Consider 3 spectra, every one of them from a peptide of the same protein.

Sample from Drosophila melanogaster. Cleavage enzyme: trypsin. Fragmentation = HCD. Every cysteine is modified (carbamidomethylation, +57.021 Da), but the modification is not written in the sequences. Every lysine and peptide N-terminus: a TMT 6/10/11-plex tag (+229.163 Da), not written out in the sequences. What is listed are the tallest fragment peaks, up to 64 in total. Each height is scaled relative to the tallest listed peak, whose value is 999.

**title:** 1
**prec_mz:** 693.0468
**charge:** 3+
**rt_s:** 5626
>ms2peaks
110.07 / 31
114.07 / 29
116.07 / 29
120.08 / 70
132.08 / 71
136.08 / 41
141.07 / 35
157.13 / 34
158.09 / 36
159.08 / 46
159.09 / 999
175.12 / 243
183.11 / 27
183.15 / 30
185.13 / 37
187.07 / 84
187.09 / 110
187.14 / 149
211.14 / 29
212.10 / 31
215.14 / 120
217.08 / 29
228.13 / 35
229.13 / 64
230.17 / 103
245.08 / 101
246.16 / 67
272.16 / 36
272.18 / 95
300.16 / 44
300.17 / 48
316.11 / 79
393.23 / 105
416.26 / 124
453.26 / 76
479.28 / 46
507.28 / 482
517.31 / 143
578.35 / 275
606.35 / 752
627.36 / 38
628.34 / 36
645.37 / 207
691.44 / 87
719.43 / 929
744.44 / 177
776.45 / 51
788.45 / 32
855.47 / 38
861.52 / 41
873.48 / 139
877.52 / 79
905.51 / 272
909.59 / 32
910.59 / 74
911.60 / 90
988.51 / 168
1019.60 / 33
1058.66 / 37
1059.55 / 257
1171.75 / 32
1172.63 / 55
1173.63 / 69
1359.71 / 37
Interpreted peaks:
immonium Y: 136.08
int. TG-H2O: 141.07
int. IA-CO: 157.13
y1-NH3: 158.09
int. TG: 159.08
immonium W: 159.09
y1: 175.12
int. IA: 185.13
int. AD: 187.07
int. DE-CO: 217.08
int. VQ: 228.13
y2-NH3: 229.13
intact tag: 230.17
int. DE: 245.08
y2: 246.16
int. TGL: 272.16
int. LW-CO: 272.18
int. IAD: 300.16
int. LW: 300.17
int. ADE: 316.11
b1: 393.23
y4: 416.26
a2: 479.28
b2: 507.28
y5: 517.31
a3: 578.35
b3: 606.35
y6-H2O: 627.36
y6-NH3: 628.34
y6: 645.37
a4: 691.44
b4: 719.43
y7: 744.44
y8-H2O: 855.47
y8: 873.48
a5: 877.52
b5: 905.51
y9: 988.51
y10: 1059.55
y11: 1172.63
y11 M+1: 1173.63
Possible peptides: {"YNVLWIADEVQTGLAR": "very strong, 99%"}

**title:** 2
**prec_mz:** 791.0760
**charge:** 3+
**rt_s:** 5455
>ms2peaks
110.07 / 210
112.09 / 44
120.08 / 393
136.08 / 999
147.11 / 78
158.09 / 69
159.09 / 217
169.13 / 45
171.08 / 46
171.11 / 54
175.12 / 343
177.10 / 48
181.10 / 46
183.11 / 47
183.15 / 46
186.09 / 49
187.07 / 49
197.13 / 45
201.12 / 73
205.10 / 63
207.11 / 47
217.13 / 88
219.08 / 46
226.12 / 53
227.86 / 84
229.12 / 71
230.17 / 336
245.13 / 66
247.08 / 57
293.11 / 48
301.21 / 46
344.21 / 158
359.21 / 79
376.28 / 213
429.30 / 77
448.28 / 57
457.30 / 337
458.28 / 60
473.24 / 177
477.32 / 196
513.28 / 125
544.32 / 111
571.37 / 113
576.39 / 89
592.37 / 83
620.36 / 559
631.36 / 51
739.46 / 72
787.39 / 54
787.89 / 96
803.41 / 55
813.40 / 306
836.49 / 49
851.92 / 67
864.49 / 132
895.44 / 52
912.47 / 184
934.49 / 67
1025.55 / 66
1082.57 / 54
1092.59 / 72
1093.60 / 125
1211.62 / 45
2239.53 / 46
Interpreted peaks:
immonium F: 120.08
immonium Y: 136.08
intact tag: 230.17
b1: 301.21
y1: 376.28
b2: 448.28
y2: 477.32
y3: 576.39
y4: 739.46
b5: 813.40
b6: 912.47
b7: 1025.55
b8: 1082.57
b9: 1211.62
Possible peptides: {"AFYSDVLGEYEEYVTK": "very strong, 99%"}

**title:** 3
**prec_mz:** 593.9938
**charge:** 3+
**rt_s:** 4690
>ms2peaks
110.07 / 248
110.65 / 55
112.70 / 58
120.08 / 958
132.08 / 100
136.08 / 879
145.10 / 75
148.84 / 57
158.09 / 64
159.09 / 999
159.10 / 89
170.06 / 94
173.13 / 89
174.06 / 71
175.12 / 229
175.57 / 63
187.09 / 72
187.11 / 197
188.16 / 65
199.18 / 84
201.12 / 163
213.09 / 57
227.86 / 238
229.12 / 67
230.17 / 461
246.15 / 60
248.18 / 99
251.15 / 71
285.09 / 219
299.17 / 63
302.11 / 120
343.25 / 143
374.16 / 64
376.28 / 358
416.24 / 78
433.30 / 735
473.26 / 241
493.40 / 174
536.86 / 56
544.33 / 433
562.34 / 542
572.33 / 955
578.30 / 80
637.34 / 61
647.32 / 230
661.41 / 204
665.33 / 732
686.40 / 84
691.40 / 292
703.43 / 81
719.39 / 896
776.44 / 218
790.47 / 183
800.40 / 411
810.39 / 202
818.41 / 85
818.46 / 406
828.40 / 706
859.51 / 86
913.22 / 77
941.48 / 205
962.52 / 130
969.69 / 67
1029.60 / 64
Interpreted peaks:
immonium F: 120.08
immonium W: 159.09
int. VE-CO: 201.12
int. VE: 229.12
intact tag: 230.17
int. WD: 302.11
y1: 376.28
b2: 416.24
y2: 433.30
b3: 473.26
y3-H2O: 544.33
y3: 562.34
b4: 572.33
y4: 661.41
a5: 691.40
b5: 719.39
y5: 776.44
a6: 790.47
b6: 818.46
y6: 962.52
Possible peptides: {"GEGVFVWDVEGK": "very strong, 99%"}

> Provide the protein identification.
Ornithine aminotransferase, mitochondrial (Oat, Q9VW26).

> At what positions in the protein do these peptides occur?
GEGVFVWDVEGK (59-70), AFYSDVLGEYEEYVTK (108-123), YNVLWIADEVQTGLAR (250-265).

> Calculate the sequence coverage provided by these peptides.
10% of the sequence (44 out of 431 residues).